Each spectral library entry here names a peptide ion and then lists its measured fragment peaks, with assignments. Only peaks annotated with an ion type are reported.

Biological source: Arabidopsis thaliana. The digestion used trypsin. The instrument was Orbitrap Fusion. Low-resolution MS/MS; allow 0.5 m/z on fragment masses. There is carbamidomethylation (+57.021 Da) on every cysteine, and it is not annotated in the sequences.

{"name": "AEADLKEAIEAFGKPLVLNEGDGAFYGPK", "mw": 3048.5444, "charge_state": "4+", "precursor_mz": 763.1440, "mass_to_charge": [120.24, 129.21, 136.24, 173.12, 201.28, 226.22, 244.17, 301.27, 464.47, 471.43, 500.40, 571.53, 611.44, 739.54, 828.53, 854.50, 892.32, 911.52, 912.51, 941.55, 950.71, 1005.78, 1040.58, 1041.61, 1070.65, 1141.68, 1142.65, 1154.61, 1155.65, 1288.69], "rel_int": [0.203, 0.249, 0.195, 0.433, 0.449, 0.158, 0.371, 0.362, 0.229, 0.145, 0.182, 0.234, 0.398, 0.653, 0.410, 0.460, 0.503, 1.000, 0.713, 0.477, 0.290, 0.354, 0.338, 0.208, 0.302, 0.260, 0.149, 0.339, 0.211, 0.158], "assignment": ["F immonium", "y(1)-H2O", "Y immonium", "a(2)", "b(2)", "y(2)-H2O", "y(2) or a(3)", "y(3)", "y(4)", "b(9)++", "b(5)", "b(11)++", "y(5)", "y(7)", "b(8)", "y(8)", "b(17)++", "y(9)", "y(9) isotope", "b(9)", "y(27)+++", "b(19)++", "y(10)", "y(10) isotope", "b(10)", "b(11)", "b(11) isotope", "y(11)", "y(11) isotope", "b(12)"]}
Posterior probability: 99%